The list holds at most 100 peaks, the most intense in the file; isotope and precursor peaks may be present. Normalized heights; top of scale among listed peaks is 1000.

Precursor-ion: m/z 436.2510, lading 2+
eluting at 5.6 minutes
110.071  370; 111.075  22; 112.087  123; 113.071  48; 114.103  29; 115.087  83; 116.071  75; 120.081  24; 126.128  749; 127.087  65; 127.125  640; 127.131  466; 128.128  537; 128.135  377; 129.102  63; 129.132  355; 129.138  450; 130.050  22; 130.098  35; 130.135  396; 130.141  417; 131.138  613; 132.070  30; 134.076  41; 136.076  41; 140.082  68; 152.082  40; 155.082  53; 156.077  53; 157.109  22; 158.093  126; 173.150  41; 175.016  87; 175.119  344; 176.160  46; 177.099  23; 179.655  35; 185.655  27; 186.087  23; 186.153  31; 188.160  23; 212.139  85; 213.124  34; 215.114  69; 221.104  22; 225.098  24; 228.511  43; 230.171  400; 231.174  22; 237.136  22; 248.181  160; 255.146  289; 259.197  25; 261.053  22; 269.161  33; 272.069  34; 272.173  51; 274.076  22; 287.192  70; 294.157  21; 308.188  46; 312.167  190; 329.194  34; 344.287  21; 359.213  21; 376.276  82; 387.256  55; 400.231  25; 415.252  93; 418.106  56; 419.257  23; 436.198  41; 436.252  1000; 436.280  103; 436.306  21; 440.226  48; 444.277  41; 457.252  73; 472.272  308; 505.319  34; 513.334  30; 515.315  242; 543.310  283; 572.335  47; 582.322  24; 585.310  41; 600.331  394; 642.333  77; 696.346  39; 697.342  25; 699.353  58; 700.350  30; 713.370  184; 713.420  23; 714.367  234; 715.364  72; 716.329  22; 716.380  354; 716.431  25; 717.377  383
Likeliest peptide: (tmt)-GQGAGPR [secure]
Formula: C33[13C]4H63N12[15N]O11
Mass error: -0.0 ppm
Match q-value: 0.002
Cleavage: one end was not made by the enzyme
Residues whose order the peaks leave open: none
Interpreted peaks: immonium R-NH3 = 112.087; tag reporter = 126.128; tag reporter = 127.125; tag reporter = 127.131; tag reporter = 128.128; tag reporter = 128.135; tag reporter = 129.132; tag reporter = 129.138; tag reporter = 130.135; tag reporter = 130.141; tag reporter = 131.138; y1-H2O = 157.109; y1-NH3 = 158.093; y1 = 175.119; int GAG = 186.087; whole tag = 230.171; whole tag isotope = 231.174; y2-NH3 = 255.146; a1 = 259.197; y2 = 272.173; b1 = 287.192; y3-NH3 = 312.167; y3 = 329.194; a2 = 387.256; y4 = 400.231; b2 = 415.252; precursor 2+ = 436.252; y5-NH3 = 440.226; a3 = 444.277; y5 = 457.252; b3 = 472.272; a4 = 515.315; b4 = 543.310; a5 = 572.335; b5-H2O = 582.322; y6 = 585.310; b5 = 600.331

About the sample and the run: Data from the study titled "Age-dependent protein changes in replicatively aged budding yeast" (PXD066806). Sample from Saccharomyces cerevisiae. The study asks which nuclear proteins change in abundance in the earliest stages of replicative aging in budding yeast. Nuclei from young daughter cells (about 0-2 generations) and moderately aged mother cells (about 6-7 generations) from mini-chemostat aging devices were compared by TMT proteomics, with 5 biological replicates per group multiplexed together. Experimental condition: strain: BY4743 (diploid); material: isolated nuclei. Proteins were digested with trypsin. Run on Q Exactive.